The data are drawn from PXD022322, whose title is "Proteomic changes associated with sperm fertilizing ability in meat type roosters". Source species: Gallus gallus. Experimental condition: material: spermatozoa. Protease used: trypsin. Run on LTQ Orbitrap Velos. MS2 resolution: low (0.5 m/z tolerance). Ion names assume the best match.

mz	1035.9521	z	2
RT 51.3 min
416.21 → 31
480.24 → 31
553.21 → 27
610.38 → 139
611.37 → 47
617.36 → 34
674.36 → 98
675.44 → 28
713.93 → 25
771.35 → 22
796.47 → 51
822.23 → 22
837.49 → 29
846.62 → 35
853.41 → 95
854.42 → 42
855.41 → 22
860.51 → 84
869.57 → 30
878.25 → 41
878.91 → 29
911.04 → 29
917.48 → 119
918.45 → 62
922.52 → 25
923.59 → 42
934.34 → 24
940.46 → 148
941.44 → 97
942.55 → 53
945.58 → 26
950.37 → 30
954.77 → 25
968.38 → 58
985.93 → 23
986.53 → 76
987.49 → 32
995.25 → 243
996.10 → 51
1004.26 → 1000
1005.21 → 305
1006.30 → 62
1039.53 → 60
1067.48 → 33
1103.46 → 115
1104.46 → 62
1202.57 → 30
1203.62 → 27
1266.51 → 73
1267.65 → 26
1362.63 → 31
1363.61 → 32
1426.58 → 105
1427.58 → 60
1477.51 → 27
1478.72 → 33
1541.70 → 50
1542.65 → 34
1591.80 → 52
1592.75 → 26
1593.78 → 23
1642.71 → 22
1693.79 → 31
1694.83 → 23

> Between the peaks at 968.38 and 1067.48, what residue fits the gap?
It works out to 99.10, which fits valine (V) (residue mass 99.07).

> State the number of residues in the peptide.
18 amino acid residues.

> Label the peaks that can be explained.
1004.26  y9
1005.21  y9 M+1
940.46  a8
917.48  y8
1103.46  y10
1426.58  y12
674.36  y6
860.51  y7
1266.51  y11
918.45  y8 M+1
1104.46  y10 M+1
1039.53  a9
1427.58  y12 M+1
968.38  b8
1591.80  b14
1541.70  y13
1542.65  y13 M+1
1067.48  b9
480.24  y4
950.37  b8-H2O
675.44  y6 M+1
1592.75  b14 M+1
1267.65  y11 M+1
713.93  y12(2+)
1642.71  y14
771.35  y13(2+)

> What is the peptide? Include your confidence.
VSELTDC[Carbamidomethyl]YVSGWGHTGM[Oxidation]R
P(correct): 0.99
Alternatives: none in contention

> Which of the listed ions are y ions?
y4, y6, y7, y8, y9, y10, y11, y12, y13 and y14.

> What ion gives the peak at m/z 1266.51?
The peak at m/z 1266.51 is y11: the last 11 residues (YVSGWGHTGMR), charge 1+.

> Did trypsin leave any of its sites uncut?
There are none.